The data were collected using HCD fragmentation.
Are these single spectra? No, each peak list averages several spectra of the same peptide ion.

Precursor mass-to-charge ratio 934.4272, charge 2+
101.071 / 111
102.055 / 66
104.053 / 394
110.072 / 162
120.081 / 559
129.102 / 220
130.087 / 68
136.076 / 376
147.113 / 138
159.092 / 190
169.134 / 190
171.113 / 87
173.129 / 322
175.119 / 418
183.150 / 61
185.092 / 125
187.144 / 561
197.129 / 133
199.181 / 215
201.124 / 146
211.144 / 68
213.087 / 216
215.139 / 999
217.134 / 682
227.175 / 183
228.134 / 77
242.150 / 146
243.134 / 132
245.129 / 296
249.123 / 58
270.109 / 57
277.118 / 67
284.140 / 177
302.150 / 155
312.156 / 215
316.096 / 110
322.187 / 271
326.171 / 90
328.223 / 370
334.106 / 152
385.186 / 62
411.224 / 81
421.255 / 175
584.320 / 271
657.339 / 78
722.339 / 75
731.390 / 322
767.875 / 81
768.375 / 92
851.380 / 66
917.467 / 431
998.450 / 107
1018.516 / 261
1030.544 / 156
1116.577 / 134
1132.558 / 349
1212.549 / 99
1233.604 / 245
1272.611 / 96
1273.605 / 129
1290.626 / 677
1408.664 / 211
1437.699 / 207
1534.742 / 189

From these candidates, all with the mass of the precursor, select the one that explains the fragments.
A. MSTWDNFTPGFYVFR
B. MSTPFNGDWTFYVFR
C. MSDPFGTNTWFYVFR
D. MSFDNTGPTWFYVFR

C

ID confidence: 99%
Explained peaks: 104.05 is M immonium, 120.08 is F immonium, 136.08 is Y immonium, 159.09 is W immonium, 175.12 is y1, 185.09 is internal DP-28, 213.09 is internal DP, 217.13 is internal PF-28, 245.13 is internal PF, 302.15 is internal PFG, 316.10 is b3-18, 322.19 is y2, 334.11 is b3, 421.26 is y3, 584.32 is y4, 731.39 is y5, 767.88 is y12^2, 768.38 is y12^2+i, 917.47 is y6, 1018.52 is y7, 1132.56 is y8, 1233.60 is y9, 1272.61 is y10-18, 1273.61 is y10-17, 1290.63 is y10, 1437.70 is y11, 1534.74 is y12